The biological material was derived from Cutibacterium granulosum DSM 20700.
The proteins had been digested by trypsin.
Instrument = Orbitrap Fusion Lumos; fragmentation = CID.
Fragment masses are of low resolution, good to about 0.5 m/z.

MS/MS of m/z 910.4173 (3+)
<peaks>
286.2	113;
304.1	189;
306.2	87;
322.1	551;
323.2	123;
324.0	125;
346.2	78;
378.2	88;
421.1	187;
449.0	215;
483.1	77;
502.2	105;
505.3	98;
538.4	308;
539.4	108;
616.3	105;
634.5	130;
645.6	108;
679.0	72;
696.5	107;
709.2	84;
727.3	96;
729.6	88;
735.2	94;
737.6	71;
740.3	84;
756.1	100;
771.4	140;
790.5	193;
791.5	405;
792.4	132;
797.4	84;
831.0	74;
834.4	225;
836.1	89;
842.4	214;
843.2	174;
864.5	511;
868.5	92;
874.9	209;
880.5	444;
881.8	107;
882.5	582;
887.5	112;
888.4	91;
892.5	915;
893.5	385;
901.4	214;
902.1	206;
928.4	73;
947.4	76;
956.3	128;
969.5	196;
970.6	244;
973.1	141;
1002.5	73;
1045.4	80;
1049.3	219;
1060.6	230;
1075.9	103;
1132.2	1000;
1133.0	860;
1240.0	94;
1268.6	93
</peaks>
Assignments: [(286.2, "b3-H2O"), (304.1, "b3"), (505.3, "y5"), (616.3, "y6-H2O"), (634.5, "y6"), (709.2, "b6-H2O"), (727.3, "b6"), (771.4, "y7"), (831.0, "y15^2+"), (842.4, "y8"), (887.5, "y16^2+"), (928.4, "a8"), (956.3, "b8"), (1002.5, "y18^2+"), (1060.6, "y10"), (1132.2, "y20^2+")]
Putative peptide: SDTYPYNDIRTDEVSMAHEATVSK
Conf.: 90%
Modifications: none; Chemical formula: C115H177N31O44S; Theoretical neutral mass: 2728.2286 Da; Precursor mass error: +0.5 ppm; Intensity explained: 22%; Bond coverage: 10 of 23; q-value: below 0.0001; Neutral mass: 2728.230 Da; Residues whose order the peaks leave open: S1-T3, P5-Y6, N7-D8, R10-V14, S15-M16, A20-K24